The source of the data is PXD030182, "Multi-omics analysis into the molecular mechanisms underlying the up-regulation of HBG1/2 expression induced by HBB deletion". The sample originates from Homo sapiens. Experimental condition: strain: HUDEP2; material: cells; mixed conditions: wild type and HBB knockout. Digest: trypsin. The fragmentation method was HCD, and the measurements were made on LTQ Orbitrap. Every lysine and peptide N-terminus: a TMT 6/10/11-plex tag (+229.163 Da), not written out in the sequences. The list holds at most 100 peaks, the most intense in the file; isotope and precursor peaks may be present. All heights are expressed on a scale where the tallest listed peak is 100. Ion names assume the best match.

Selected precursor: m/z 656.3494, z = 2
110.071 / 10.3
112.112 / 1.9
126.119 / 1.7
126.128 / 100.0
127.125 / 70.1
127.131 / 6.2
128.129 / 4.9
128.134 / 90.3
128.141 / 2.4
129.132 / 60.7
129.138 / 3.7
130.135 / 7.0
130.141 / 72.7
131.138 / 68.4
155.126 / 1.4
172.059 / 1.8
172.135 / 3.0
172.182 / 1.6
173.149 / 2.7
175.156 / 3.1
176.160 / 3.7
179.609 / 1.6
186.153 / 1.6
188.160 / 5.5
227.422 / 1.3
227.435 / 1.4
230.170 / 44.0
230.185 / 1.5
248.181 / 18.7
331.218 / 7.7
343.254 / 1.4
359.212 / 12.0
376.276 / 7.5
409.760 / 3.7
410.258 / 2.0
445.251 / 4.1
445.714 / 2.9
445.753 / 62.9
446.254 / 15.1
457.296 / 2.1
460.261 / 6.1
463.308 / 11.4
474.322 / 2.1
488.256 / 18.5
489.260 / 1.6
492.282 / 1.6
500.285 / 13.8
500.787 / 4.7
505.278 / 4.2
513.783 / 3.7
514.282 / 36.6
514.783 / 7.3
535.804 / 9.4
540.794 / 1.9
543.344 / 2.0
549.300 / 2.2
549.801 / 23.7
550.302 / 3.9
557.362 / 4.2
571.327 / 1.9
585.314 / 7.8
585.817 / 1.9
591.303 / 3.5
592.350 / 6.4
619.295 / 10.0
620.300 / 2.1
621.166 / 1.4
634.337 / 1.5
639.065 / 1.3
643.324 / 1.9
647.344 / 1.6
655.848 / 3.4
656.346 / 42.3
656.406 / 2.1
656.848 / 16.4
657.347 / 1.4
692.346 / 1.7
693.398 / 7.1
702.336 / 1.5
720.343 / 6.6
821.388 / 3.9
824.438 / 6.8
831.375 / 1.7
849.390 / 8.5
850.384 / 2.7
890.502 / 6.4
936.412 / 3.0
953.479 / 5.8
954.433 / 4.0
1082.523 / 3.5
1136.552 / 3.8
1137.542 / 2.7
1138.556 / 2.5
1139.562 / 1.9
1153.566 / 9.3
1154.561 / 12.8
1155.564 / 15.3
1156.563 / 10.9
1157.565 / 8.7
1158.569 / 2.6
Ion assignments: reporter ion at 126.12, reporter ion at 126.13, reporter ion at 127.13, reporter ion at 127.13, reporter ion at 128.13, reporter ion at 128.13, reporter ion at 128.14, reporter ion at 129.13, reporter ion at 129.14, reporter ion at 130.14, reporter ion at 130.14, reporter ion at 131.14, whole tag at 230.17, a1 at 331.22, b1 at 359.21, y1 at 376.28, a2 at 460.26, y2 at 463.31, b2 at 488.26, b2 isotope at 489.26, a3 at 591.30, y3 at 592.35, b3 at 619.30, b3 isotope at 620.30, precursor-H2O(2+) at 647.34, precursor(2+) at 656.35, precursor(2+) isotope at 656.85, precursor(2+) 2nd isotope at 657.35, a4 at 692.35, y4 at 693.40, b4-H2O at 702.34, b4 at 720.34, a5 at 821.39, y5 at 824.44, b5-H2O at 831.38, b5 at 849.39, b6 at 936.41, y6 at 953.48
Interpretation: EEMTESK
Posterior probability: 99%
Also possible: n/a
Molecular formula: C49[13C]8H96N10[15N]2O20S; Calculated mass: 1310.6794 Da; Precursor error: +3.7 ppm; Intensity explained: 65%; Backbone bonds with an ion: 6 of 6; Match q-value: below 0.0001; Protein match: U2 snRNP-associated SURP motif-containing protein (U2SURP, O15042); Position in protein: 823-829; Species: Homo sapiens; Order not fixed by the main ion series: none